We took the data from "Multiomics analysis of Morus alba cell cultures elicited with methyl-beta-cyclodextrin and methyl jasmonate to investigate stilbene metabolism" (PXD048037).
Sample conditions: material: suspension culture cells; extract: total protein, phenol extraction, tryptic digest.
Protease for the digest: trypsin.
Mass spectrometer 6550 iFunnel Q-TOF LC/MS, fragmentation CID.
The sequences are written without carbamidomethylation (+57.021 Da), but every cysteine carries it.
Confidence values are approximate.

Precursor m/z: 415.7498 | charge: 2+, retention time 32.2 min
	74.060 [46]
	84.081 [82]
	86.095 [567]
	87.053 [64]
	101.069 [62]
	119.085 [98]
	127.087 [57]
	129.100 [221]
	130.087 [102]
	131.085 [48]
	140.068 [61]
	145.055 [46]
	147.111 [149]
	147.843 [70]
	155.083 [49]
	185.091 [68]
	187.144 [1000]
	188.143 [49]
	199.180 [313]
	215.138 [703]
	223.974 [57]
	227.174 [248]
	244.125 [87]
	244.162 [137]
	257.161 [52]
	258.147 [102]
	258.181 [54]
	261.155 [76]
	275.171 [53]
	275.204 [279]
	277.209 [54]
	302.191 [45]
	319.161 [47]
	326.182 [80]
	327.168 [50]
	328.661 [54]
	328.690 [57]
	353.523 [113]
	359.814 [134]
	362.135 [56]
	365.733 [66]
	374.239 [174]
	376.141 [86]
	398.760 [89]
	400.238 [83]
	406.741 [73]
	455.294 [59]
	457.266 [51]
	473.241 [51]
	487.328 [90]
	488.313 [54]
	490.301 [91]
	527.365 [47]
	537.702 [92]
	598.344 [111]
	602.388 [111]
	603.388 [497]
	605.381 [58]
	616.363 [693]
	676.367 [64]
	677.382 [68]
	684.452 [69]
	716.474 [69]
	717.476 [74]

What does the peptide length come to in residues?
It contains 7 residues.

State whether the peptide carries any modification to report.
No, there is none to report.

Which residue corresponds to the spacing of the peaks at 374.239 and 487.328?
The observed gap, 113.089, agrees with the residue mass of leucine or isoleucine (L/I), 113.084.

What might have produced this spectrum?
TLEIVQK - 90%

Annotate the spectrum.
y1 (147.111), y2 (275.171), y3 (374.239), y4 (487.328), y4 2+ (244.162), y5 (616.363), b2 (215.138), b4 (457.266), y1-NH3 (130.087), y2-H2O (257.161), y2-NH3 (258.147), y5-H2O (598.344), a1 (74.060), a2 (187.144), prec-H2O 2+ (406.741), imm(K-NH3) (84.081), imm(L/I) (86.095), imm(Q) (101.069)

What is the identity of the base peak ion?
The ion observed at m/z 187.144 is a2. It represents the first 2 residues (TL), charge 1+, minus CO.

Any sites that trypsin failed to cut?
Zero missed sites.

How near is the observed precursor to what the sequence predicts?
The error is -7.1 ppm, given a calculated m/z of 415.7527.

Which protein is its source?
Delta(3,5)-Delta(2,4)-dienoyl-CoA isomerase (L484_017491, W9QLC1, Morus notabilis), residues 6 to 12.